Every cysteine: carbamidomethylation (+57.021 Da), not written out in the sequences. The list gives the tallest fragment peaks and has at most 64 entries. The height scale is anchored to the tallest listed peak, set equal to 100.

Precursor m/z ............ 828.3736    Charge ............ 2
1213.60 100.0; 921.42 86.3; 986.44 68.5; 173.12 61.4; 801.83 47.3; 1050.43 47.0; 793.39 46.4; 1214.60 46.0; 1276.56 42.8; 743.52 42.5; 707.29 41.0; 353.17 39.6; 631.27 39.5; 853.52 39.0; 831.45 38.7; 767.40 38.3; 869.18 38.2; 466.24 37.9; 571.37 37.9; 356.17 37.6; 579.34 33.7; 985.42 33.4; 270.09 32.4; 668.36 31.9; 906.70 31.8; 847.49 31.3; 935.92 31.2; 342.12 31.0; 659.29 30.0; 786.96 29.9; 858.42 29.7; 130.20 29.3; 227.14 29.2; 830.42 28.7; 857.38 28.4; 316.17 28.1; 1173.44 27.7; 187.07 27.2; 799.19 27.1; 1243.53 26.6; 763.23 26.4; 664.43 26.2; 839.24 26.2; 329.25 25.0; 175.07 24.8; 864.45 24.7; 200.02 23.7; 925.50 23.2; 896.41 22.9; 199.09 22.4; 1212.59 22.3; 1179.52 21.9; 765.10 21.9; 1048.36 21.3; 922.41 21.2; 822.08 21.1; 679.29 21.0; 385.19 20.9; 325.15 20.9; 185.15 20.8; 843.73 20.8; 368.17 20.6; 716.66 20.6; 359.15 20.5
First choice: SIDPEEGAMM[Oxidation]LGYAR
P(correct): 0.45
Could also be: SIDPEEGAM[Oxidation]MLGYAR (confidence 0.45)
Protein: NAD(P) transhydrogenase subunit beta (Tery_4703, Q10VQ8); Protein positions: 296-310; Taxon: Trichodesmium erythraeum; Observed mass: 1654.733 Da
Annotation (best match): {"173.12": "a_2", "466.24": "y_4", "579.34": "y_5", "985.42": "y_9", "857.38": "y_7", "316.17": "b_3", "799.19": "b_8", "1243.53": "y_11", "175.07": "y_1", "385.19": "a_4"}

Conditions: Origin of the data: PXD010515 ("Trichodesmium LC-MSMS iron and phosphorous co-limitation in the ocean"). Organism of origin: Trichodesmium erythraeum IMS101. The sample: strain: IMS101. Protein cleavage by trypsin. The experiment used Orbitrap Fusion as its mass spectrometer. Fragment tolerance: 0.5 m/z.